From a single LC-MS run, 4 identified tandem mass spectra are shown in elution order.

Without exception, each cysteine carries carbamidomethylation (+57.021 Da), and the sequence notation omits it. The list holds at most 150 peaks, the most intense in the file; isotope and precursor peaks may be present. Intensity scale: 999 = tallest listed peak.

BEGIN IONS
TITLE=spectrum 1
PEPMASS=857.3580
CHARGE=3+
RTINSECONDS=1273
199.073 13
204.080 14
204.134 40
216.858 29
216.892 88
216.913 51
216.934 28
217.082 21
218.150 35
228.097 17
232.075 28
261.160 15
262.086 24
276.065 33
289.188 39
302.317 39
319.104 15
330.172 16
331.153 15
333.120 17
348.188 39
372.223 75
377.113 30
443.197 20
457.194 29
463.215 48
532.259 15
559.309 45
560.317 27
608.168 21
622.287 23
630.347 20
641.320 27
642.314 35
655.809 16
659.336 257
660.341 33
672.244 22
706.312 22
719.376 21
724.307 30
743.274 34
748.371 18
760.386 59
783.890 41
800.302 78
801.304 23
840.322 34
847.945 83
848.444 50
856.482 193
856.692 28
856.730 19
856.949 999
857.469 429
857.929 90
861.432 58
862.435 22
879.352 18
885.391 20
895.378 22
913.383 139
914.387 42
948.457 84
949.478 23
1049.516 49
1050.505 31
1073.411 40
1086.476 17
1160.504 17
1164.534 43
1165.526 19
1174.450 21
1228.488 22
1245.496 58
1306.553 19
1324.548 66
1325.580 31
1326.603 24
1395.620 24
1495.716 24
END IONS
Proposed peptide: GSHTCEAGICTACDTSTTPVDNSK as its M+1 isotope - high
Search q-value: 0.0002
Peak annotations: 348.188 y_3, 463.215 y_4, 659.336 y_6, 330.172 y_6++, 760.386 y_7, 861.432 y_8, 948.457 y_9, 1049.516 y_10, 1164.534 y_11, 1324.548 y_12, 1395.620 y_13, 885.391 y_16++, 672.244 b_6, 743.274 b_7, 800.302 b_8, 913.383 b_9, 457.194 b_9++, 1073.411 b_10, 1174.450 b_11, 1245.496 b_12, 641.320 y_6-H2O, 642.314 y_6-NH3, 1306.553 y_12-H2O, 895.378 b_9-H2O, 199.073 DT-H2O internal, 204.080 AC-CO internal, 217.082 DT internal, 232.075 AC internal, 262.086 TC internal, 276.065 CD internal, 333.120 CTA internal, 377.113 CDT internal, 660.341 y_6 M+1, 801.304 b_8 M+1, 862.435 y_8 M+1, 914.387 b_9 M+1

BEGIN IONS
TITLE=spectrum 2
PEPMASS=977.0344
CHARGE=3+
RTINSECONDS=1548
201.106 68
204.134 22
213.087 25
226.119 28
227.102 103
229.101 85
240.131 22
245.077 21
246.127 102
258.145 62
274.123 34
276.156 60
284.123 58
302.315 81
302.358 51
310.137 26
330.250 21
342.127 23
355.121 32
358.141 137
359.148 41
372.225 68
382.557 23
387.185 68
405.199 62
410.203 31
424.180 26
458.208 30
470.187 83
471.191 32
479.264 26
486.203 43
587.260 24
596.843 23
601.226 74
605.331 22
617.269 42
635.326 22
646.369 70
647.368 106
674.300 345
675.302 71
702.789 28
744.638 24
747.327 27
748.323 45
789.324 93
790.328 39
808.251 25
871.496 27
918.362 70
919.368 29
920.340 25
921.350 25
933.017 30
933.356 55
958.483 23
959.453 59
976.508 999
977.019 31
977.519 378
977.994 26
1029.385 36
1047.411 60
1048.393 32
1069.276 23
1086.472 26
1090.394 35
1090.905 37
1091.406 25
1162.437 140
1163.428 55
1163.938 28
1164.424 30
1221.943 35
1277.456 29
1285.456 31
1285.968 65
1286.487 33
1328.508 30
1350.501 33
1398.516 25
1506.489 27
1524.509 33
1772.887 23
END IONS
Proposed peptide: MPEGADFGDEEDDDNKDEEDGPDEEK as its M+2 isotope - high
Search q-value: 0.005
Peak annotations: 276.156 y_2, 405.199 y_3, 617.269 y_5, 674.300 y_6, 789.324 y_7, 918.362 y_8, 1047.411 y_9, 1162.437 y_10, 702.789 y_12++, 1090.394 y_19++, 1285.456 y_23++, 1398.516 y_25++, 229.101 b_2, 358.141 b_3, 486.203 b_5, 601.226 b_6, 920.340 b_9, 258.145 y_2-H2O, 387.185 y_3-H2O, 1029.385 y_9-H2O, 201.106 a_2, 458.208 a_5, 213.087 PD internal, 227.102 PE internal, 245.077 DE internal, 284.123 PEG internal, 342.127 PDE internal, 470.187 PEGAD internal, 359.148 b_3 M+1, 471.191 PEGAD internal M+1, 675.302 y_6 M+1, 790.328 y_7 M+1, 919.368 y_8 M+1, 921.350 b_9 M+1, 1090.905 y_19++ M+1, 1091.406 y_19++ M+2, 1285.968 y_23++ M+1

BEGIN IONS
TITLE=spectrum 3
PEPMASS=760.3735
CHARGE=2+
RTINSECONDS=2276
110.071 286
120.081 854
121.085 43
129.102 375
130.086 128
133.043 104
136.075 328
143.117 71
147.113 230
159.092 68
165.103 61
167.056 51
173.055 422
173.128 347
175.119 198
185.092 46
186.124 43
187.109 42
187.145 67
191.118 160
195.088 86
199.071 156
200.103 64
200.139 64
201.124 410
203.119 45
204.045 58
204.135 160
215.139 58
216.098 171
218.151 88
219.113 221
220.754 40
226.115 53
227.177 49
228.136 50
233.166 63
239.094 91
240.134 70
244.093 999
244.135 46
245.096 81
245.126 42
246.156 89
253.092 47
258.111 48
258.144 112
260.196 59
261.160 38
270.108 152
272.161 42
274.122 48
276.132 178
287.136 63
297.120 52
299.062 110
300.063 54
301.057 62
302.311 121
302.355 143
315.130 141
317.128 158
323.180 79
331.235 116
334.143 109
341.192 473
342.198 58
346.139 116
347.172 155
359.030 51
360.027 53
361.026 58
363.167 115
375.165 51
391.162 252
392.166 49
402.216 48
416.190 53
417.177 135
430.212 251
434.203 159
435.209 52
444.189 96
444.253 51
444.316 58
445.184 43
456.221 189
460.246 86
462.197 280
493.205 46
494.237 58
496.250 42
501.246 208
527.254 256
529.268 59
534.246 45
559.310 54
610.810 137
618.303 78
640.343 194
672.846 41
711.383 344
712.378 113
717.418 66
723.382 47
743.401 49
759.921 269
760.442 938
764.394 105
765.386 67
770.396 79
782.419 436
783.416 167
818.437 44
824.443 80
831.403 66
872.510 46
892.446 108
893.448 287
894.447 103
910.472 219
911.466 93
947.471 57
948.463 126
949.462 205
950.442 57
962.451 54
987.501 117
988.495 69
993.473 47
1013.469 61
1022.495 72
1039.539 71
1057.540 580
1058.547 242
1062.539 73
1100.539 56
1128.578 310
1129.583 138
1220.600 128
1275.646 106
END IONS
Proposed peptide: DGAFAFQAALADHGK as its M+1 isotope - high
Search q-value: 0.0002 | From protein: NECAP PHear domain-containing protein (QR46_1188, A0A132NXN0)
Peak annotations: 147.113 y_1, 204.135 y_2, 341.192 y_3, 456.221 y_4, 527.254 y_5, 640.343 y_6, 711.383 y_7, 782.419 y_8, 910.472 y_9, 1057.540 y_10, 529.268 y_10++, 1128.578 y_11, 1275.646 y_12, 173.055 b_2, 244.093 b_3, 391.162 b_4, 462.197 b_5, 129.102 y_1-H2O, 130.086 y_1-NH3, 186.124 y_2-H2O, 187.109 y_2-NH3, 323.180 y_3-H2O, 764.394 y_8-H2O, 765.386 y_8-NH3, 893.448 y_9-NH3, 1039.539 y_10-H2O, 444.189 b_5-H2O, 216.098 a_3, 363.167 a_4, 434.203 a_5, 191.118 AF-CO internal, 195.088 HG internal, 200.103 QA internal, 219.113 AF internal, 253.092 DH internal, 276.132 FQ internal, 347.172 AFQ internal, 494.237 FAFQ internal, 110.071 imm H, 120.081 imm F, 121.085 imm F M+1, 245.096 b_3 M+1, 342.198 y_3 M+1, 392.166 b_4 M+1, 435.209 a_5 M+1, 783.416 y_8 M+1, 894.447 y_9-NH3 M+1, 1058.547 y_10 M+1, 1129.583 y_11 M+1

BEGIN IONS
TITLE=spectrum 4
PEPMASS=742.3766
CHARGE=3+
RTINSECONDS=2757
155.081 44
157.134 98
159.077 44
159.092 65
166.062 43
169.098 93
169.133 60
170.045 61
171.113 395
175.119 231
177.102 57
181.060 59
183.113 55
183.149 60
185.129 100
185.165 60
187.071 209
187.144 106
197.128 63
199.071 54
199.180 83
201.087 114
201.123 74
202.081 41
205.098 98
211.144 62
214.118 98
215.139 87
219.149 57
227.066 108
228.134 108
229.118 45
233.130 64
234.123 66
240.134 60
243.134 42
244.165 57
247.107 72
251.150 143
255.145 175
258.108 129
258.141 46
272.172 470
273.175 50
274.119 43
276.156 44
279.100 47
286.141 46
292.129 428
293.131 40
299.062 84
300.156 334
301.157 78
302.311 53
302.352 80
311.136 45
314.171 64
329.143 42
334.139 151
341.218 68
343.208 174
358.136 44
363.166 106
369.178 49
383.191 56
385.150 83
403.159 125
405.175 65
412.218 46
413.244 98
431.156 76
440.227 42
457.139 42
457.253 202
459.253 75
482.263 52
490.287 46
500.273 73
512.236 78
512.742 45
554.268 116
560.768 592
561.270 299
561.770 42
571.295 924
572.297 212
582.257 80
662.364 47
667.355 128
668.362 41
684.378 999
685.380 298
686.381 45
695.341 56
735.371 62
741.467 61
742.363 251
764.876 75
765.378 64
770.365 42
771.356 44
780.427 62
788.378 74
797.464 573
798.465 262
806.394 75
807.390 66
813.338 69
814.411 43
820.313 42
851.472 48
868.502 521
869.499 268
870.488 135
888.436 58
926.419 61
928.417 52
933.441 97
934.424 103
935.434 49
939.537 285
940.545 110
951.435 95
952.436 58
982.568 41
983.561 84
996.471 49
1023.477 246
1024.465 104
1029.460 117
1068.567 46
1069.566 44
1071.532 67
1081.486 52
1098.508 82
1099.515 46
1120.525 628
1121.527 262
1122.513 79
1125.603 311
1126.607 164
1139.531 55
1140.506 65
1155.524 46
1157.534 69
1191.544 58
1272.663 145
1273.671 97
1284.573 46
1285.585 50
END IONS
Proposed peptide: VAELSSNSYFGEAALLNNAPR as its M+2 isotope - high
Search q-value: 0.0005
Peak annotations: 175.119 y_1, 272.172 y_2, 343.208 y_3, 457.253 y_4, 571.295 y_5, 684.378 y_6, 797.464 y_7, 868.502 y_8, 939.537 y_9, 1125.603 y_11, 1272.663 y_12, 171.113 b_2, 300.156 b_3, 413.244 b_4, 500.273 b_5, 788.378 b_8, 951.435 b_9, 1098.508 b_10, 1155.524 b_11, 1284.573 b_12, 255.145 y_2-NH3, 440.227 y_4-NH3, 554.268 y_5-NH3, 667.355 y_6-NH3, 851.472 y_8-NH3, 482.263 b_5-H2O, 770.365 b_8-H2O, 771.356 b_8-NH3, 933.441 b_9-H2O, 934.424 b_9-NH3, 1081.486 b_10-NH3, 157.134 AL-CO internal, 159.077 GE-CO internal, 169.098 AP internal, 177.102 FG-CO internal, 183.113 LS-H2O internal, 185.129 AL internal, 187.071 GE internal, 201.087 AE internal, 201.123 LS internal, 202.081 SN internal, 205.098 FG internal, 215.139 EL-CO internal, 228.134 LN internal, 243.134 EL internal, 258.108 GEA internal, 314.171 AEL internal, 329.143 GEAA internal, 334.139 FGE internal, 341.218 LLN internal, 405.175 FGEA internal, 273.175 y_2 M+1, 301.157 b_3 M+1, 572.297 y_5 M+1, 668.362 y_6-NH3 M+1, 685.380 y_6 M+1, 686.381 y_6 M+2, 798.465 y_7 M+1, 869.499 y_8 M+1, 935.434 b_9-NH3 M+1, 940.545 y_9 M+1, 952.436 b_9 M+1, 1099.515 b_10 M+1, 1126.607 y_11 M+1, 1273.671 y_12 M+1, 1285.585 b_12 M+1

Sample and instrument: Source species: Giardia duodenalis assemblage B. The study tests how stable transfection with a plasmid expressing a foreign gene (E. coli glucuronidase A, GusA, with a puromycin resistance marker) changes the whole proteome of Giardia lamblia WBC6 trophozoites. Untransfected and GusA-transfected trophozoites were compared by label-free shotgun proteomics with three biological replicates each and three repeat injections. Conditions of this sample: strain: WBC6; material: trophozoites; genotype: wild type (untransfected); medium: modified TYI-S-33. Digestion protease: trypsin. Precursors were fragmented using HCD; instrument: Q Exactive HF.